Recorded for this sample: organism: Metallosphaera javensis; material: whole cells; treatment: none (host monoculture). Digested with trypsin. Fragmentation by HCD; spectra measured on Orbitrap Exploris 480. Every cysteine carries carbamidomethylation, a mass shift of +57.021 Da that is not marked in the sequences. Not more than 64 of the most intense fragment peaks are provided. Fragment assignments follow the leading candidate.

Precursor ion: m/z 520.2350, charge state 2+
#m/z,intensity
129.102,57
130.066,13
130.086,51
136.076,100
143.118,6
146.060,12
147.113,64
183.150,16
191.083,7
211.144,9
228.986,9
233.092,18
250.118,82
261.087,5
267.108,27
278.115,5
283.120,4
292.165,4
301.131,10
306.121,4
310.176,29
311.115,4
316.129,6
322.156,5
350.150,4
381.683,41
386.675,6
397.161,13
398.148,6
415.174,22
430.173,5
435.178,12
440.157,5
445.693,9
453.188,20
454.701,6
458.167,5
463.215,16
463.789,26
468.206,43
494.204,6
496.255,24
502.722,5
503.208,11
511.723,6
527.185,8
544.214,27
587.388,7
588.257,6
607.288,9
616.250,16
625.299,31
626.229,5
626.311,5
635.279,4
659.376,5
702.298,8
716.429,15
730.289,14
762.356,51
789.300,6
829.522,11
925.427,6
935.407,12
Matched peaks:
| m/z | ion |
|---|---|
| 147.113 | y1 |
| 310.176 | y2 |
| 496.255 | y3 |
| 625.299 | y4 |
| 762.356 | y5 |
| 381.683 | y5++ |
| 925.427 | y6 |
| 463.215 | y6++ |
| 278.115 | b2 |
| 415.174 | b3 |
| 544.214 | b4 |
| 730.289 | b5 |
| 129.102 | y1-H2O |
| 130.086 | y1-NH3 |
| 292.165 | y2-H2O |
| 607.288 | y4-H2O |
| 454.701 | y6-NH3++ |
| 261.087 | b2-NH3 |
| 397.161 | b3-H2O |
| 398.148 | b3-NH3 |
| 527.185 | b4-NH3 |
| 250.118 | a2 |
| 702.298 | a5 |
| 511.723 | p-NH3++ |
| 267.108 | internal-HE |
| 301.131 | internal-YH |
| 316.129 | internal-EW |
| 322.156 | internal-WY-CO |
| 350.150 | internal-WY |
| 430.173 | internal-YHE |
| 435.178 | internal-HEW-H2O |
| 453.188 | internal-HEW |
| 616.250 | internal-YHEW |
| 136.076 | immonium Y |
Top candidate: NYHEWYK (prob. 99%)
Chemical formula: C50H62N12O13 | Calculated mass: 1038.4559 Da | Precursor error: -0.5 ppm | Intensity explained: 73% | Stretches of unproven order: none